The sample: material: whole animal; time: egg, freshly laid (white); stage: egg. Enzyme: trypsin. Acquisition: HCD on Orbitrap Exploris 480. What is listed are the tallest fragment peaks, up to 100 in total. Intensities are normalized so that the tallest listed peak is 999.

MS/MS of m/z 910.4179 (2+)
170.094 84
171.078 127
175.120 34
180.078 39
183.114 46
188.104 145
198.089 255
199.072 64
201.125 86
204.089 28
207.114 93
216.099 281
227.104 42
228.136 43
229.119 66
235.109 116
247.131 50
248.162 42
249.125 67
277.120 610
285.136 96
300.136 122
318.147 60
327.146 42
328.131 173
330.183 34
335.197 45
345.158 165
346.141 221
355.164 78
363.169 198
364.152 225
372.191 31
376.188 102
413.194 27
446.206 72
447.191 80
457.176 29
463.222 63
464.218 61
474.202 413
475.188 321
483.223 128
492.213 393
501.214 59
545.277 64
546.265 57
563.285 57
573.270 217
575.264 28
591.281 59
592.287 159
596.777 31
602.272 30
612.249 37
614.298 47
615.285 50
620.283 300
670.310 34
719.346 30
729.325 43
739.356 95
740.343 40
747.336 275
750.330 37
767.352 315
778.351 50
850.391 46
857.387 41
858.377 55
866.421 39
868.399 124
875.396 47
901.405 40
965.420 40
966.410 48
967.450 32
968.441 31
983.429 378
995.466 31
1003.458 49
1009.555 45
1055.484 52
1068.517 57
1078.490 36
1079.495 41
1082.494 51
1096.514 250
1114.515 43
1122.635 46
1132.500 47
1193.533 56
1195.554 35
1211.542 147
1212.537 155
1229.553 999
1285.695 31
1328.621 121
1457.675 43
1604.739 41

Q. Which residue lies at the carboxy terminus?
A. D (aspartate).

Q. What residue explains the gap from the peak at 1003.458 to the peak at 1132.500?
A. The interval measures 129.042 and matches glutamate (E), residue mass 129.043.

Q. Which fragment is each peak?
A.
| m/z | ion |
|---|---|
| 247.131 | y2 |
| 747.336 | y6 |
| 875.396 | y7 |
| 1003.458 | y8 |
| 1132.500 | y9 |
| 1229.553 | y10 |
| 615.285 | y10^2 |
| 1328.621 | y11 |
| 1457.675 | y12 |
| 1604.739 | y13 |
| 216.099 | b2 |
| 363.169 | b3 |
| 492.213 | b4 |
| 591.281 | b5 |
| 229.119 | y2-H2O |
| 857.387 | y7-H2O |
| 858.377 | y7-NH3 |
| 1211.542 | y10-H2O |
| 1212.537 | y10-NH3 |
| 198.089 | b2-H2O |
| 199.072 | b2-NH3 |
| 345.158 | b3-H2O |
| 346.141 | b3-NH3 |
| 474.202 | b4-H2O |
| 475.188 | b4-NH3 |
| 573.270 | b5-H2O |
| 1055.484 | b9-H2O |
| 1193.533 | b10-NH3 |
| 596.777 | b10-H2O^2 |
| 670.310 | b11-H2O^2 |
| 778.351 | b13-H2O^2 |
| 188.104 | a2 |
| 464.218 | a4 |
| 563.285 | a5 |
| 901.405 | prec-H2O^2 |
| 207.114 | SF-CO internal |
| 227.104 | PE internal |
| 235.109 | SF internal |
| 249.125 | FT internal |
| 277.120 | FE internal |
| 285.136 | HF internal |
| 355.164 | PEQ internal |
| 364.152 | SFE internal |
| 376.188 | FEV internal |
| 413.194 | QHF internal |
| 463.222 | SFEV internal |
| 483.223 | PEQQ internal |
| 501.214 | HFTD internal |
| 620.283 | PEQQH internal |
| 767.352 | PEQQHF internal |

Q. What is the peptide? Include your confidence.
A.
  QSFEVPEQQHFTDLD (confidence 0.99)

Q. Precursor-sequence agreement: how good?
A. Since the calculated m/z is 910.4103, the error works out to +8.3 ppm.

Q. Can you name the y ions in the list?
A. y2, y6, y7, y8, y9, y10, y11, y12 and y13.

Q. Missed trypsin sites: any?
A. The peptide contains none.